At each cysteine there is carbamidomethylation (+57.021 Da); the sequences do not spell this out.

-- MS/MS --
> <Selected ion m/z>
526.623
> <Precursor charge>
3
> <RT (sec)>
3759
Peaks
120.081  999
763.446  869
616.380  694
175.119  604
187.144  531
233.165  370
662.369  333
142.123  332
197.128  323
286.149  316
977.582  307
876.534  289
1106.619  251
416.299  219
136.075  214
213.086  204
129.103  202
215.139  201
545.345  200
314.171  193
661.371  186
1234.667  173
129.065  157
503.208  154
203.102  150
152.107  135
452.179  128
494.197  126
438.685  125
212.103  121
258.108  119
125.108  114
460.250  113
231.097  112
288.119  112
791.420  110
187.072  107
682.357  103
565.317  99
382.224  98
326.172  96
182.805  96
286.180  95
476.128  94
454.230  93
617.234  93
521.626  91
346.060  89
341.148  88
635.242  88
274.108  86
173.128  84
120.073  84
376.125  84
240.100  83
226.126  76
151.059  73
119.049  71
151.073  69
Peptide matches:
1. LTEGAETLFAELKR (prob. 0.99)
Molecular formula: C70H116N18O23 | Explained intensity: 62% | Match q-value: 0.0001 | Observed mass: 1576.847 Da
Peak assignments: [(175.12, "y1"), (416.30, "y3"), (545.35, "y4"), (616.38, "y5"), (763.45, "y6"), (382.22, "y6(2+)"), (876.53, "y7"), (977.58, "y8"), (1106.62, "y9"), (1234.67, "y11"), (682.36, "y12(2+)"), (215.14, "b2"), (197.13, "b2-18"), (326.17, "b3-18"), (454.23, "b5-18"), (187.14, "a2"), (129.07, "int(GA)"), (187.07, "int(EG)"), (203.10, "int(TE-28)"), (213.09, "int(TE-18)"), (231.10, "int(TE)"), (240.10, "int(EGA-18)"), (258.11, "int(EGA)"), (288.12, "int(TEG)"), (314.17, "int(AEL)"), (120.08, "Imm-F")]

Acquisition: Cleaved with trypsin. The peptide ions were fragmented by HCD; the mass spectrometer was Q Exactive.